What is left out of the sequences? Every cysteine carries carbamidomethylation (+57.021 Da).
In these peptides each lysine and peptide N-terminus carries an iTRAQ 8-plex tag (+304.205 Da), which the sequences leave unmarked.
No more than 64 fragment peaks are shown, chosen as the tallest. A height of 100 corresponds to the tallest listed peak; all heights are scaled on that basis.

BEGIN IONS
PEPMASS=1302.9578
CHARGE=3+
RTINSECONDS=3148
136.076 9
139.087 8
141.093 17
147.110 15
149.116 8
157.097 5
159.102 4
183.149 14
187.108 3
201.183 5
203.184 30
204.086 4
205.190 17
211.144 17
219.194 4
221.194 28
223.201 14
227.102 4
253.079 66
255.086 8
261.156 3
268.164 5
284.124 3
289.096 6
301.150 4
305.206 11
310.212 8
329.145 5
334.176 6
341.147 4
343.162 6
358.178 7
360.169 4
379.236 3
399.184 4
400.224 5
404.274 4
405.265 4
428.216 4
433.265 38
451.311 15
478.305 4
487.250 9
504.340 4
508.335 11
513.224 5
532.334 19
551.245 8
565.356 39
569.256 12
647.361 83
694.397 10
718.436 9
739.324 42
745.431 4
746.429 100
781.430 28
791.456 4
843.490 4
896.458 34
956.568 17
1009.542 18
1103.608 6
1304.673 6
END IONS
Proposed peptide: QVN(+0.98)VPVMTN(+0.98)ADCDSVYGIVGDGVVCIDGTGGK
How sure: 0.40
Close rivals: QVN(+0.98)VPVMTNADCDSVYGIVGDGVVCIDGTGGK with an M+1 precursor, 0.25
Either deamidation, or the instrument picked a heavier isotope.
Precursor neutral mass: 3905.852 Da
Explained peaks, taking the likeliest candidate: 136.076 [imm Y], 329.145 [internal VGDG], 334.176 [internal YGI], 433.265 [b1], 451.311 [y1], 504.340 [a2], 508.335 [y2], 532.334 [b2], 565.356 [y3], 647.361 [b3], 718.436 [a4], 746.429 [b4], 843.490 [b5]

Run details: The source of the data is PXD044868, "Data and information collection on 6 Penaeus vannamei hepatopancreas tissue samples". Sample: Penaeus vannamei. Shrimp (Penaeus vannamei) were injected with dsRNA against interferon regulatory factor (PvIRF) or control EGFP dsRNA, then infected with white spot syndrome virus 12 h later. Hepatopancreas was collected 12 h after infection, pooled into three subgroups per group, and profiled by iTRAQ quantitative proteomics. Recorded for this sample: material: hepatopancreas; treatment: white spot syndrome virus infection; time: 12 h post infection. The protein sample was treated with trypsin for digestion. MS used: Q Exactive HF.